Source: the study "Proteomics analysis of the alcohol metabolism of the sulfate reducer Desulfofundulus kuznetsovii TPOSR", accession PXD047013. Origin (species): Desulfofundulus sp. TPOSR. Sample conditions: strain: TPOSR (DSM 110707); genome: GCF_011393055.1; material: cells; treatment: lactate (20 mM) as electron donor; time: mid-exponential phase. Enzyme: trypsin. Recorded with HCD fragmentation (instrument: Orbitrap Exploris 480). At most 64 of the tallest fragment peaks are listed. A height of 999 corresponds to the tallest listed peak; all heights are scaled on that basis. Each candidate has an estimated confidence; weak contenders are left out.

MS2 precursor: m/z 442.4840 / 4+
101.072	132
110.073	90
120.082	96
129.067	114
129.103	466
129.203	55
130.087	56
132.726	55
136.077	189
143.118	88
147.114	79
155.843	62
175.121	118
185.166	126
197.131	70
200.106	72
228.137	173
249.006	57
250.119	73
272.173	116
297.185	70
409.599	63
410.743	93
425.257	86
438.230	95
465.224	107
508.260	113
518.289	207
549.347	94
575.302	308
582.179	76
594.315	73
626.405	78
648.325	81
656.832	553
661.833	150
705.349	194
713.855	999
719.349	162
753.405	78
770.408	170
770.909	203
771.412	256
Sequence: AGVINYNGRLDANHPR
Posterior probability: 0.99
Modifications: none
Mass error: +5.5 ppm
Share of listed intensity explained: 59%
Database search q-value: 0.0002
Protein: Uncharacterized 2Fe-2 and 4Fe-4S clusters-containing protein, contains DUF4445 domain (SAMN02745219_03404, A0A1M6MDG4)
Precursor neutral mass: 1765.907 Da
Residues whose order the peaks leave open: A1-G2, N7-D11, A12-H14
Annotation:
101.072	132 a2
110.073	90 H immonium
120.082	96 n/a
129.067	114 b2
129.103	466 n/a
129.203	55 n/a
130.087	56 n/a
132.726	55 n/a
136.077	189 Y immonium
143.118	88 n/a
147.114	79 n/a
155.843	62 n/a
175.121	118 y1
185.166	126 n/a
197.131	70 n/a
200.106	72 n/a
228.137	173 b3
249.006	57 n/a
250.119	73 n/a
272.173	116 y2
297.185	70 n/a
409.599	63 n/a
410.743	93 n/a
425.257	86 n/a
438.230	95 y11^3+
465.224	107 n/a
508.260	113 n/a
518.289	207 n/a
549.347	94 n/a
575.302	308 y10^2+
582.179	76 n/a
594.315	73 y5
626.405	78 n/a
648.325	81 y11-17^2+
656.832	553 y11^2+
661.833	150 n/a
705.349	194 y12-17^2+
713.855	999 y12^2+
719.349	162 n/a
753.405	78 n/a
770.408	170 y13^2+
770.909	203 y13^2+ M+1
771.412	256 y13^2+ M+2